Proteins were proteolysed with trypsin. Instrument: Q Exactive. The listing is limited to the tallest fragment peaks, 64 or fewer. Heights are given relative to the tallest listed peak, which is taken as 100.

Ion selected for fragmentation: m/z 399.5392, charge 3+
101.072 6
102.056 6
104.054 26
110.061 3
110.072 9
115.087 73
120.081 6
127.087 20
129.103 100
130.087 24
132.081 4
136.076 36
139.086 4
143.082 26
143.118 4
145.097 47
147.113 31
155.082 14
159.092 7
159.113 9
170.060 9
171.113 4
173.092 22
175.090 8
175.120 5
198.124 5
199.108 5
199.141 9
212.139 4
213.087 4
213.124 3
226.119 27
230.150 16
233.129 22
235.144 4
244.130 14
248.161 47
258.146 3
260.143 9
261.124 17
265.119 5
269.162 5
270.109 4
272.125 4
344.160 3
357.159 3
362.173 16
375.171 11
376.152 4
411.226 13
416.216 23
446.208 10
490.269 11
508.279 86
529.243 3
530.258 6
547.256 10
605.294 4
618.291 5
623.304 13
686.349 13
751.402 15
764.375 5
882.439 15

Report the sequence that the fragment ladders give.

The precursor m/z of 399.5392 at charge 3+ translates to a neutral mass of 1195.596 Da.

y fragments, read from the C-terminus, starting with one water and one proton (19.018):
y1 147.113: +128.095 = K
y2 248.161: +101.048 = T
y3 411.226: +163.065 = Y
y4 508.279: +97.053 = P
y5 623.304: +115.025 = D
y6 751.402: +128.098 = K
y7 882.439: +131.037 = M
Intact peptide (MH+) less the final y ion: 314.16 = a gap that could be K + W

Beginning at a proton (1.007), read the b ions from the N-terminus:
b2 143.082: +142.075 = perhaps A + A
b3 244.130: +101.048 = T
b5 446.208: +202.078 = a gap that could be A + M, or D + S, or T + T

b 244.130 plus y 882.439 differs from the neutral mass plus two protons by 71.04 = A

What the steps support is <gap 142.075>TAMKDPYTK; they leave the rest open.

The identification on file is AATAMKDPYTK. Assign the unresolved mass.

- AA: calculated 142.074, observed 142.075
Its calculated mass is 1195.591 Da, and the precursor gives 1195.596.

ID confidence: 99%
Assignments:
104.054 M immonium
115.087 a_2
129.103 y_1-H2O
130.087 y_1-NH3
136.076 Y immonium
143.082 b_2
145.097 int AT-CO
147.113 y_1
155.082 int AT-H2O
173.092 int AT
213.087 int DP
226.119 b_3-H2O
230.150 y_2-H2O
233.129 int PY-CO
244.130 b_3
248.161 y_2
260.143 int MK
261.124 int PY
265.119 int YT
344.160 int PYT-H2O
362.173 int PYT
375.171 int MKD
376.152 int DPY
411.226 y_3
446.208 b_5
490.269 y_4-H2O
508.279 y_4
605.294 y_5-H2O
623.304 y_5
751.402 y_6
882.439 y_7